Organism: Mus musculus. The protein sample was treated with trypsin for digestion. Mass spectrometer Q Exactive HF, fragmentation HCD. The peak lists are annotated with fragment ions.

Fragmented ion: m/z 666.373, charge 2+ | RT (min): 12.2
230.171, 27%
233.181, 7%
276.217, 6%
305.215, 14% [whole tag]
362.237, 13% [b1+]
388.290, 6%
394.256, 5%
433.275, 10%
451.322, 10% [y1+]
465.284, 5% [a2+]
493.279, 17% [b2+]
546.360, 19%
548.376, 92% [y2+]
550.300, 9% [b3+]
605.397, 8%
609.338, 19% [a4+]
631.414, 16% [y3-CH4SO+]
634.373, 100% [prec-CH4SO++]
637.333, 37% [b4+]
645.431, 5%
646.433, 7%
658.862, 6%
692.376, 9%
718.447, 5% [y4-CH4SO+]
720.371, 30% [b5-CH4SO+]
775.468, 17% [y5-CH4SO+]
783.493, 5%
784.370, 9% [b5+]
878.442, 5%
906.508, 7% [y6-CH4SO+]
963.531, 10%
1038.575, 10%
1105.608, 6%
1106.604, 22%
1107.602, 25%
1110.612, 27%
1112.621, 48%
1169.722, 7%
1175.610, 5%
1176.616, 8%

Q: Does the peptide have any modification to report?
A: Yes. Mods: a TMTpro tag on the N-terminus, oxidation on M5 and a TMTpro tag on K7.

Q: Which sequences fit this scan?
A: [TMTpro]-GMGSM[Oxidation]PK[TMTpro]
Confidence: near certain

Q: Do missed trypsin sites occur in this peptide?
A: No.